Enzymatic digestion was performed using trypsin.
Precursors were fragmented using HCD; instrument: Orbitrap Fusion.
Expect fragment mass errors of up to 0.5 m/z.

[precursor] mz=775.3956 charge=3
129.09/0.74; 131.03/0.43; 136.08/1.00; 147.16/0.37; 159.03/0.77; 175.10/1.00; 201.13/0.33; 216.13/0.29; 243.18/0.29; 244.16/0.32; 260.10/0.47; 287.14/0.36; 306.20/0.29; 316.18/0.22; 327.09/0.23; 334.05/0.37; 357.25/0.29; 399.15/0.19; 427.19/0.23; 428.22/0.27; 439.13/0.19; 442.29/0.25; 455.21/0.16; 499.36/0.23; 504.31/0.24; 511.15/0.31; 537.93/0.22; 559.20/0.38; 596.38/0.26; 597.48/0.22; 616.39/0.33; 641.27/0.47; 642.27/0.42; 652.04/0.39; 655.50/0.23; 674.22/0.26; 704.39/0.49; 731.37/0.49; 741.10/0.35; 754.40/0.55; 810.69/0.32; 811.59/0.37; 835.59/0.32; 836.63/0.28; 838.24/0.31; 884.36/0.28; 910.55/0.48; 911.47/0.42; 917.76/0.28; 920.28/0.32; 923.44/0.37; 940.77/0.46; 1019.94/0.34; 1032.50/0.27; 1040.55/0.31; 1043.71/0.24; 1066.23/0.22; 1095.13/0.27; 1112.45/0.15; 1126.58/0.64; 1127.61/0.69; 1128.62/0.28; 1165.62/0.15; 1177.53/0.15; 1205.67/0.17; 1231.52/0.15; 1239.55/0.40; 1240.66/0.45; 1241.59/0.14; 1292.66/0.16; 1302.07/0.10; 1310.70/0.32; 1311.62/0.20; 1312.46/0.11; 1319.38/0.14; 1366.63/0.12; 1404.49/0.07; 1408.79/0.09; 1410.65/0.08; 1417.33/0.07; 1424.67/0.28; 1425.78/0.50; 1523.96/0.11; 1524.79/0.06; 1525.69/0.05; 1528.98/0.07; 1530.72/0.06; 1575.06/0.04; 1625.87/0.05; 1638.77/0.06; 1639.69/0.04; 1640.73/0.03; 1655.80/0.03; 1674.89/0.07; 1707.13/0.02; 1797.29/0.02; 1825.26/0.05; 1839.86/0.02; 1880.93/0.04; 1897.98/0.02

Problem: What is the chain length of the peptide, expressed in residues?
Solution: A total of 22 residues.

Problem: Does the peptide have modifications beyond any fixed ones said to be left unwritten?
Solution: Nope.

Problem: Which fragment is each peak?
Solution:
y1	147.16
y2	260.10
y4	504.31
y5	641.27
y6	754.40
y8	910.55
y10	1126.58
y11	1239.55
y12	1310.70
y13	1424.67
y14	1523.96
y16^2+	884.36
y17^2+	940.77
y19^2+	1019.94
b2	159.03
b3	287.14
y1-18	129.09
y2-17	243.18
y12-18	1292.66
b5-17	428.22
a2	131.03
y3-18 or b4-17	357.25
b5-18 or y7^2+	427.19
y12 isotope	1311.62
y14 isotope	1524.79

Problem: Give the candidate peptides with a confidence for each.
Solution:
1. SAQSALENVNAISEGVLHEDLK | almost certain, 99%

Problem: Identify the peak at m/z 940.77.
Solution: The signal at m/z 940.77 is annotated y17^2+: the last 17 residues (LENVNAISEGVLHEDLK), charge 2+.

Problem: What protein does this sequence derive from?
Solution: Nucleolar protein 56 (nop56.L, Q90W60), residues 56 to 77 (shared; other genes: 1).

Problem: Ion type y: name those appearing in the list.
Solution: y1, y2, y4, y5, y6, y8, y10, y11, y12, y13, y14, y16, y17 and y19.